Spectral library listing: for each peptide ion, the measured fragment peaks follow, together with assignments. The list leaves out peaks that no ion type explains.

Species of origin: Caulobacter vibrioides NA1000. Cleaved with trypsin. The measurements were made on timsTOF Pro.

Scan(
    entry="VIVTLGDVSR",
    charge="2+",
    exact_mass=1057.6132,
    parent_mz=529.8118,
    peaks=[
    (213.156,3,"b2"),
    (296.195,6,"internal IVT-H2O"),
    (312.225,6,"b3"),
    (314.206,2,"internal IVT"),
    (359.152,1,"internal GDVS"),
    (361.217,16,"y3"),
    (371.229,2,"internal VTLG"),
    (395.263,6,"b4-H2O"),
    (413.273,4,"b4"),
    (414.729,2,"y8-H2O++"),
    (476.247,10,"y4"),
    (520.809,3,"precursor-H2O++"),
    (533.266,64,"y5"),
    (629.319,3,"y6-NH3"),
    (646.348,45,"y6"),
    (729.380,5,"y7-H2O"),
    (747.397,95,"y7"),
    (828.457,4,"y8-H2O"),
    (846.467,100,"y8"),
    (941.527,3,"y9-H2O"),
    (959.551,4,"y9")
]
)
Match confidence: 0.99

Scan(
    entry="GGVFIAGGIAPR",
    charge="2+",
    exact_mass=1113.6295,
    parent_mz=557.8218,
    peaks=[
    (214.118,2,"b3"),
    (255.143,9,"y2-NH3"),
    (326.180,2,"y3-NH3"),
    (333.190,8,"a4"),
    (343.204,3,"y3"),
    (361.185,7,"b4"),
    (389.216,1,"internal FIAG"),
    (456.293,2,"y4"),
    (513.313,7,"y5"),
    (517.315,5,"a6"),
    (545.305,4,"b6"),
    (548.809,2,"precursor-H2O++"),
    (553.313,2,"y6-NH3"),
    (570.333,49,"y6"),
    (641.371,100,"y7"),
    (659.348,1,"b8"),
    (754.414,3,"b9-H2O"),
    (754.455,41,"y8"),
    (901.523,13,"y9")
]
)
Match confidence: 0.99

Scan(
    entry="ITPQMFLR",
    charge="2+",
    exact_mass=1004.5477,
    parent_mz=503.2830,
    peaks=[
    (226.117,5,"internal PQ"),
    (396.216,31,"y6++"),
    (435.268,4,"y3"),
    (494.271,4,"precursor-H2O++"),
    (566.312,20,"y4"),
    (677.341,8,"y5-NH3"),
    (694.363,24,"y5"),
    (791.422,100,"y6"),
    (875.434,3,"y7-NH3"),
    (892.483,17,"y7")
]
)
Match confidence: 0.99

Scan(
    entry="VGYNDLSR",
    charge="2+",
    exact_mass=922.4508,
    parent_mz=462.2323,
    peaks=[
    (245.124,1,"y2-NH3"),
    (262.153,3,"y2"),
    (375.235,19,"y3"),
    (393.140,5,"internal YND"),
    (434.200,1,"b4"),
    (450.158,3,"internal GYND"),
    (473.236,2,"y4-NH3"),
    (490.260,18,"y4"),
    (531.210,2,"b5-H2O"),
    (586.297,1,"y5-H2O"),
    (587.273,5,"y5-NH3"),
    (604.302,56,"y5"),
    (749.338,2,"b7"),
    (767.365,32,"y6"),
    (824.387,100,"y7")
]
)
Match confidence: 0.99